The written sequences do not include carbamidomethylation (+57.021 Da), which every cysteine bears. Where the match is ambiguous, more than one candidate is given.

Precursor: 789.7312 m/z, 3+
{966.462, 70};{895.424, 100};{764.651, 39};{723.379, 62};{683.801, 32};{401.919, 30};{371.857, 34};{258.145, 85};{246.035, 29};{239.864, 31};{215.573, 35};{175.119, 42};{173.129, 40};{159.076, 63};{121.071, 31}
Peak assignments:
* 175.119 = y1
* 723.379 = y6
* 895.424 = y8
* 966.462 = y9
* 159.076 = b2
* 258.145 = b3
What it could be:
* SAVVEGGSSGSGLLTVAGDGSYQLR, probable, 90%
Formula: C99H163N29O38
Theoretical neutral mass: 2366.1714 Da
Peptide ends: one end was not made by the enzyme

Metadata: The protease here was trypsin. Acquisition instrument: Q Exactive HF.